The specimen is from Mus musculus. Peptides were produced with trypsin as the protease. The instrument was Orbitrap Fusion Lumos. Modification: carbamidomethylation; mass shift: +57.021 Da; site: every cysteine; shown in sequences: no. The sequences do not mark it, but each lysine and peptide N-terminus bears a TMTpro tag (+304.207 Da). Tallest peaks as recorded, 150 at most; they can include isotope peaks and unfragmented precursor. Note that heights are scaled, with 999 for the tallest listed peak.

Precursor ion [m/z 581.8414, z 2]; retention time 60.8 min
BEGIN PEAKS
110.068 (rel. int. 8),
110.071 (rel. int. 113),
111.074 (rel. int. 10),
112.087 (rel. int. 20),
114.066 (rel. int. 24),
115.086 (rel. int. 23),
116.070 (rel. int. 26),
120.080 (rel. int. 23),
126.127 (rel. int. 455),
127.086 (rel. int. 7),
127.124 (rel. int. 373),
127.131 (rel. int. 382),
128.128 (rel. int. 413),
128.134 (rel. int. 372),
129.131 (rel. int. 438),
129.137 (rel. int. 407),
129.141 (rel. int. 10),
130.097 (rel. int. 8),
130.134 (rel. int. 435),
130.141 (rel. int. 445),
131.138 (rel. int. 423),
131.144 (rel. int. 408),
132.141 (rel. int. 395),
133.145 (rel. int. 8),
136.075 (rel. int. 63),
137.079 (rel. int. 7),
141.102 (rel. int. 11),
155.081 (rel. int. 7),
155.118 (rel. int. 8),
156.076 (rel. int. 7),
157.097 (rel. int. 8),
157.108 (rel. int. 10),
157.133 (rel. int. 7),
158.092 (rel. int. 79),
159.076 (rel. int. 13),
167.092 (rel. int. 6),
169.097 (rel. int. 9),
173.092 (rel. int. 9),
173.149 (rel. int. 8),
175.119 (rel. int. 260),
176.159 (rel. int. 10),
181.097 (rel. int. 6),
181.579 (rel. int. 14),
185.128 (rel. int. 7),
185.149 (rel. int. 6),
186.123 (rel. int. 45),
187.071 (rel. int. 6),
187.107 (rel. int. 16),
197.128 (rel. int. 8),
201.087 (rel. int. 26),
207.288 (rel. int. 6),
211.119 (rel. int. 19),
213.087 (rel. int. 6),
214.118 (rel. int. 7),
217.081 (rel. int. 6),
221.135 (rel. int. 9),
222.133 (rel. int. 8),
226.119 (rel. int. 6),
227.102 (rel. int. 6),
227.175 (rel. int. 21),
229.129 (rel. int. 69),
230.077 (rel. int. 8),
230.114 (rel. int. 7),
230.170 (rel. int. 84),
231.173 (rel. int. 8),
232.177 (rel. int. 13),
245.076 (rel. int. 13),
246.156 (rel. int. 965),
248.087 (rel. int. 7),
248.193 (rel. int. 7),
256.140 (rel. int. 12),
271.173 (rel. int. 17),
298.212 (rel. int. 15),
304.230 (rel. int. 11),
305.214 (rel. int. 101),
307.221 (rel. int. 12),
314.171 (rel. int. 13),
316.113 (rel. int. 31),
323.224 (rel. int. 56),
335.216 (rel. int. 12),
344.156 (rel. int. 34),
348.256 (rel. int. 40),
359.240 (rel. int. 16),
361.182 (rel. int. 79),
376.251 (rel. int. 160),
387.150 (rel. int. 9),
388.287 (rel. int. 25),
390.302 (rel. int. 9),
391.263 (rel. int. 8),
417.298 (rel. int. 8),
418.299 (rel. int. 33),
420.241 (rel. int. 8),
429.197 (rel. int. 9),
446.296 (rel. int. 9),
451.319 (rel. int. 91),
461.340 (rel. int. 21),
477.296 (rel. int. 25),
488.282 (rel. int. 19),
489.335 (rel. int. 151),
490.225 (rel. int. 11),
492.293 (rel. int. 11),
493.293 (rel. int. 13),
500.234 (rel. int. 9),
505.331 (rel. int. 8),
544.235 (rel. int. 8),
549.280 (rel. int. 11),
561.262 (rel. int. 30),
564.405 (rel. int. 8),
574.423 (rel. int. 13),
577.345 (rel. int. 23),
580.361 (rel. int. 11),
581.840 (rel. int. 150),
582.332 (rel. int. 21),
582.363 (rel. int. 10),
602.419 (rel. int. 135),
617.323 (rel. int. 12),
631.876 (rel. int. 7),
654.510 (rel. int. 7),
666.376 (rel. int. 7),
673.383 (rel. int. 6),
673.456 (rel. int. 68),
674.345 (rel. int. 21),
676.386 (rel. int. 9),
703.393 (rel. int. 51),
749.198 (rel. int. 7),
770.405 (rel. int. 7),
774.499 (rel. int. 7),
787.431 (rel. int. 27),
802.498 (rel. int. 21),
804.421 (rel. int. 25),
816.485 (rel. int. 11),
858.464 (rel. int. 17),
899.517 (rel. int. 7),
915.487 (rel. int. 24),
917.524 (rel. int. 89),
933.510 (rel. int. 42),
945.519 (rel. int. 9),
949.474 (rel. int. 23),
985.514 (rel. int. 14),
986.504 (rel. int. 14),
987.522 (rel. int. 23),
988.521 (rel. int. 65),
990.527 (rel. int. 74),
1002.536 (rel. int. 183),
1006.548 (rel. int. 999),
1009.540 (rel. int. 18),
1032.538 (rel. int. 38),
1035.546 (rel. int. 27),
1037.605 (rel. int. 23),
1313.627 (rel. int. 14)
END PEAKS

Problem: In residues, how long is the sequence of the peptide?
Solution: Peptide length = 8 residues.

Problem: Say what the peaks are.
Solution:
m/z 175.119: y1 +R
m/z 246.156: y2 +A
m/z 361.182: y3 +D
m/z 490.225: y4 +E
m/z 561.262: y5 +A
m/z 674.345: y6 +L
m/z 787.431: y7 +L
m/z 376.251: b1 +A
m/z 489.335: b2 +L
m/z 602.419: b3 +L
m/z 673.456: b4 +A
m/z 802.498: b5 +E
m/z 917.524: b6 +D
m/z 157.108: y1-H2O
m/z 158.092: y1-NH3
m/z 229.129: y2-NH3
m/z 344.156: y3-NH3
m/z 544.235: y5-NH3
m/z 770.405: y7-NH3
m/z 899.517: b6-H2O
m/z 348.256: a1
m/z 461.340: a2
m/z 574.423: a3
m/z 774.499: a5
m/z 581.840: p²⁺
m/z 157.133: int(LA-CO)
m/z 159.076: int(DA-CO)
m/z 173.092: int(AE-CO)
m/z 185.128: int(LA)
m/z 187.071: int(DA)
m/z 201.087: int(AE)
m/z 217.081: int(ED-CO)
m/z 227.175: int(LL)
m/z 245.076: int(ED)
m/z 298.212: int(LLA)
m/z 314.171: int(LAE)
m/z 316.113: int(AED)
m/z 387.150: int(AEDA)
m/z 429.197: int(LAED)
m/z 112.087: R-NH3 immonium
m/z 305.214: tag ion
m/z 126.127: reporter ion
m/z 127.124: reporter ion
m/z 127.131: reporter ion
m/z 128.128: reporter ion
m/z 128.134: reporter ion
m/z 129.131: reporter ion
m/z 129.137: reporter ion
m/z 129.141: reporter ion
m/z 130.134: reporter ion
m/z 130.141: reporter ion
m/z 131.138: reporter ion
m/z 131.144: reporter ion
m/z 132.141: reporter ion
m/z 133.145: reporter ion

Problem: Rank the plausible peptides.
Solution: ALLAEDAR
Certainty: very high

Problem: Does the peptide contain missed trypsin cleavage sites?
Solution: Missed cleavages: none.